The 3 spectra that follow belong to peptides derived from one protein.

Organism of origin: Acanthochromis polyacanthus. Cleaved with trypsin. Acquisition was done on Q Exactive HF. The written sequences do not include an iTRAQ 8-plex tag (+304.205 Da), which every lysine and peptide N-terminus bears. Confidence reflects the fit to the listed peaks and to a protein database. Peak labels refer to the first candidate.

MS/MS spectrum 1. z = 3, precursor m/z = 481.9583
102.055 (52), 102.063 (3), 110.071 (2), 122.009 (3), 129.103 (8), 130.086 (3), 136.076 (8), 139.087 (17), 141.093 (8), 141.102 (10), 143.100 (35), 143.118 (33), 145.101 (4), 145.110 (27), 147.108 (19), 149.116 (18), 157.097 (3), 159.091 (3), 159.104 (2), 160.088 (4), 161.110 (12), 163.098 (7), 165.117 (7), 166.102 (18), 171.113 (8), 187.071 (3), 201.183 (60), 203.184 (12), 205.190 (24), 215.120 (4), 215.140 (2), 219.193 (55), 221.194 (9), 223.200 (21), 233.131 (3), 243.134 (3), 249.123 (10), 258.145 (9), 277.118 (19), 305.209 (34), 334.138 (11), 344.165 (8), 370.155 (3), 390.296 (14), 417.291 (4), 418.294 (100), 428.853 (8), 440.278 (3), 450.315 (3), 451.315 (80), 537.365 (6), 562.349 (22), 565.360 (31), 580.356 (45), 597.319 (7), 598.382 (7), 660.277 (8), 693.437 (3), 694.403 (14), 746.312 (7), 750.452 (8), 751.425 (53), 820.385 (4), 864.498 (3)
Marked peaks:
451.315	y1
580.356	y2
693.437	y3
750.452	y4
418.294	b1
565.360	b2
694.403	b3
751.425	b4
864.498	b5
562.349	y2-H2O
390.296	a1
537.365	a2
334.138	int FEG
102.055	imm(E)
305.209	whole tag
Proposed peptide: IFEGLEK
P(correct): 99%
Also possible: nothing close

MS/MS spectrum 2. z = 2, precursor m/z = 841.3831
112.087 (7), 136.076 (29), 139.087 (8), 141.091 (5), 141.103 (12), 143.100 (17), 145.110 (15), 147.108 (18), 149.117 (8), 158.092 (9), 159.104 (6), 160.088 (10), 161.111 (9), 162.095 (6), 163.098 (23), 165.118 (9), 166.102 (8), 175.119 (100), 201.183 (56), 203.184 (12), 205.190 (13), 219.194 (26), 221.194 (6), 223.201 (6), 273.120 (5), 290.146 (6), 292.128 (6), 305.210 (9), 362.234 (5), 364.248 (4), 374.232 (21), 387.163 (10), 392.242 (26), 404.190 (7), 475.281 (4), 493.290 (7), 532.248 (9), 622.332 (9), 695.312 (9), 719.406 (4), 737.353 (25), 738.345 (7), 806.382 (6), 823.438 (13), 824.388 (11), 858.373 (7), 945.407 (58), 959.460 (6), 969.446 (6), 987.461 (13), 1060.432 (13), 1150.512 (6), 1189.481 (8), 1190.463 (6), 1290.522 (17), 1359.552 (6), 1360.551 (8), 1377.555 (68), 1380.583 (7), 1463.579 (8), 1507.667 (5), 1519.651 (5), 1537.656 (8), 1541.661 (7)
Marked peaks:
175.119	y1
290.146	y2
404.190	y3
532.248	y4
695.312	y5
858.373	y6
945.407	y7
1060.432	y8
1189.481	y9
1290.522	y10
392.242	b1
493.290	b2
622.332	b3
737.353	b4
824.388	b5
987.461	b6
1150.512	b7
1507.667	b10
158.092	y1-NH3
273.120	y2-NH3
387.163	y3-NH3
475.281	b2-H2O
806.382	b5-H2O
969.446	b6-H2O
364.248	a1
959.460	a6
292.128	int YQ
112.087	imm(R-NH3)
136.076	imm(Y)
305.210	whole tag
Proposed peptide: STEDSYYQNDR
P(correct): 99%
Also possible: nothing close

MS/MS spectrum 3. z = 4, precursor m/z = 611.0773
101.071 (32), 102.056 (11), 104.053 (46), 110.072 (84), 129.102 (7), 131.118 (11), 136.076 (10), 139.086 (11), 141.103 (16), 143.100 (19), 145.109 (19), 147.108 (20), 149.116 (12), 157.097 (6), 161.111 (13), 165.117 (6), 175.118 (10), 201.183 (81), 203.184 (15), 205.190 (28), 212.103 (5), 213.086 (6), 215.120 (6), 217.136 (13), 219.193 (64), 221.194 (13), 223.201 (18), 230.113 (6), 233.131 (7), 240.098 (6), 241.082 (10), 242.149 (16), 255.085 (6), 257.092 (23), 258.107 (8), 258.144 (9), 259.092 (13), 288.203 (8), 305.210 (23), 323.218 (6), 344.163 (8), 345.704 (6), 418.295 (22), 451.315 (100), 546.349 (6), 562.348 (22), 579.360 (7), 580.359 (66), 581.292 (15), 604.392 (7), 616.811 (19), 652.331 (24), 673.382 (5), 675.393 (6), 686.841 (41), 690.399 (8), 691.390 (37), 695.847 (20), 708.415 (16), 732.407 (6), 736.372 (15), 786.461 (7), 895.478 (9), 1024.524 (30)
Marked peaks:
451.315	y1
580.359	y2
708.415	y3
418.295	b1
546.349	b2
675.393	b3
895.478	b5
1024.524	b6
581.292	b7++
616.811	b8++
652.331	b9++
695.847	b10++
562.348	y2-H2O
690.399	y3-H2O
691.390	y3-NH3
345.704	y3-H2O++
686.841	b10-H2O++
736.372	b11-H2O++
212.103	int AAS-H2O
230.113	int AAS
240.098	int QE-H2O
242.149	int LQ
258.107	int QE
258.144	int ASV
101.071	imm(Q)
102.056	imm(E)
104.053	imm(M)
110.072	imm(H)
136.076	imm(Y)
305.210	whole tag
Proposed peptide: LQEGYEHAASVMLQEK
P(correct): 99%
Also possible: nothing close

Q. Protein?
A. Microtubule-associated protein 1Aa (A0A3Q1ES06).